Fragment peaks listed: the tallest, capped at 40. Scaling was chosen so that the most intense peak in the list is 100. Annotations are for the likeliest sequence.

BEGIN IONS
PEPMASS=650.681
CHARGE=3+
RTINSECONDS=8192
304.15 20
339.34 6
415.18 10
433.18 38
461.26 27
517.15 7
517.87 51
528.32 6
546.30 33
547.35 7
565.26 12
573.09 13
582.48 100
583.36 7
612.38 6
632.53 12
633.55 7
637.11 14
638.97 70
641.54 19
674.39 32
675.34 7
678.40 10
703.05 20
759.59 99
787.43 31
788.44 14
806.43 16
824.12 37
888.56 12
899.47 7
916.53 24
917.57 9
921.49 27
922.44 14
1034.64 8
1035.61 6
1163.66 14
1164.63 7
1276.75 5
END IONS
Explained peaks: y2+ 304.15 | y3+ 433.18 | y4+ 546.30 | y5+ 674.39 | y6+ 787.43 | y7+ 916.53 | y9++ 573.09 | y10++ 637.11 | b2+ 565.26 | b3+ 678.40 | b4+ 806.43 | b5+ 921.49 | b5++ 461.26 | b6+ 1034.64 | b6++ 517.87 | b7+ 1163.66 | b7++ 582.48 | b8+ 1276.75 | b8++ 638.97 | b9++ 703.05 | b10++ 759.59 | b11++ 824.12 | b12++ 888.56 | y3-H2O+ 415.18 | y4-H2O+ 528.32 | y7-NH3+ 899.47 | y5+ 13C 675.34 | y7+ 13C 917.57 | b5+ 13C 922.44 | b6+ 13C 1035.61 | b7+ 13C 1164.63
Proposed sequence: (tmtpro)-MELQDLELQLEER (99%)
Theoretical neutral mass: 1949.0100 Da
Intensity explained: 90%
Bond coverage: 11 of 12
Source protein: Protein ITPRID2 (ITPRID2, P28290)
Observed mass: 1949.021 Da

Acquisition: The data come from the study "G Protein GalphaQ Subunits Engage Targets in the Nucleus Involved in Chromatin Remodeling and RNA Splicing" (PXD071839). Derived from Homo sapiens. Proximity labeling screen to identify signaling partners of the G protein alpha subunit Galphaq in HEK293A cells using TurboID fused to wild-type or constitutively active (Q209L) Galphaq, with a plasma membrane-targeted TurboID-CaaX as a non-specific control, each in triplicate. Biotinylated proteins were captured by streptavidin and quantified by TMT10plex multiplexed LC-MS/MS. The sample: strain: HEK293A; material: cells; extract: streptavidin pulldown of biotinylated proteins; multiplexed conditions: Galphaq(Q209L)-TurboID, Galphaq(wild type)-TurboID, TurboID-CaaX control. Digested with trypsin. MS2 spectra: CID, acquired on Orbitrap Fusion. Expect fragment mass errors of up to 0.5 m/z.